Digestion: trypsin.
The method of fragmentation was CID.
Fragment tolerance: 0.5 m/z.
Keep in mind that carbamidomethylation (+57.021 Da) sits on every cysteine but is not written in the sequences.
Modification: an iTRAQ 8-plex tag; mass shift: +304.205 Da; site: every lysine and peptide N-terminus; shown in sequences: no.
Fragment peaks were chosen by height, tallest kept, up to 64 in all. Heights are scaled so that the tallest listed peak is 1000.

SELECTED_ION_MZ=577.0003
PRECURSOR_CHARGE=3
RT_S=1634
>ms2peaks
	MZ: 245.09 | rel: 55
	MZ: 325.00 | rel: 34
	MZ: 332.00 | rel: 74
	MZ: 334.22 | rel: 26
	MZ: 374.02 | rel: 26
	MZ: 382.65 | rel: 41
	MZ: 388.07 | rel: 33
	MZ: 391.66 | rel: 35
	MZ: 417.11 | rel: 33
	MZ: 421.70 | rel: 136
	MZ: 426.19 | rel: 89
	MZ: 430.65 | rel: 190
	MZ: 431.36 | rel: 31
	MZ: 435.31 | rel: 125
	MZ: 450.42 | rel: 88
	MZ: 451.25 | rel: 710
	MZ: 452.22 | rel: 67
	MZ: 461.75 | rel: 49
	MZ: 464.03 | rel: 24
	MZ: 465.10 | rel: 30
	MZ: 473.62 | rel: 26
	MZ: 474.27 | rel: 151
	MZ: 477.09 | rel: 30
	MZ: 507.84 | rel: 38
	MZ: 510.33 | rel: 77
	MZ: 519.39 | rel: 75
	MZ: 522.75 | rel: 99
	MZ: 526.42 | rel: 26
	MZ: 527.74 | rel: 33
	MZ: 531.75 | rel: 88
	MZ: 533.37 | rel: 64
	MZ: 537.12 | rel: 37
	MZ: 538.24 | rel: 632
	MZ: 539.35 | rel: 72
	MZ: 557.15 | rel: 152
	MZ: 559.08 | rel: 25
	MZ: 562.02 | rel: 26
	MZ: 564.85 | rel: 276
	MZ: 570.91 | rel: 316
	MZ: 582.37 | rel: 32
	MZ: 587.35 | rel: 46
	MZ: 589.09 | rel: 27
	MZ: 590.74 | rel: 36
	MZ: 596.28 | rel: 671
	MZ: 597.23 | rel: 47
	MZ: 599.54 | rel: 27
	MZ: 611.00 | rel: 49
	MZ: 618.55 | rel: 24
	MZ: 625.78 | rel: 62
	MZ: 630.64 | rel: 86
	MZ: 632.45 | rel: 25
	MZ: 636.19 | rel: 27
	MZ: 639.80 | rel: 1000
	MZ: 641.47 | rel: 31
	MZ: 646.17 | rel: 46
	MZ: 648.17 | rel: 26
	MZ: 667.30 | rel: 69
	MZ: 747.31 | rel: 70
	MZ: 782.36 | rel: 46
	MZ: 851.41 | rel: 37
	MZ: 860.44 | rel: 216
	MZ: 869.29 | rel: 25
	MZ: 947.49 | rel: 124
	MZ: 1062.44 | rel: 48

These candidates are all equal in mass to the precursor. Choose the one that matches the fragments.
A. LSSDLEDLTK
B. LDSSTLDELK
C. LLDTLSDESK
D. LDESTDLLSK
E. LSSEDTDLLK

C - LLDTLSDESK. For the b and y ions, the match counts are 1 for A, 4 for B, 15 for C, 4 for D and 2 for E.

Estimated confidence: 99%
Assigned peaks: 391.66 (y4++), 421.70 (b5-H2O++), 426.19 (y5-H2O++), 430.65 (b5++), 435.31 (y5++), 451.25 (y1+), 452.22 (y1+ 13C), 474.27 (b6++), 522.75 (b7-H2O++), 531.75 (b7++), 538.24 (y2+), 539.35 (y2+ 13C), 570.91 (parent-H2O+++), 596.28 (b8++), 630.64 (b9-H2O++), 639.80 (b9++), 667.30 (y3+), 747.31 (b4+), 782.36 (y4+), 851.41 (y5-H2O+), 860.44 (b5+), 869.29 (y5+), 947.49 (b6+), 1062.44 (b7+)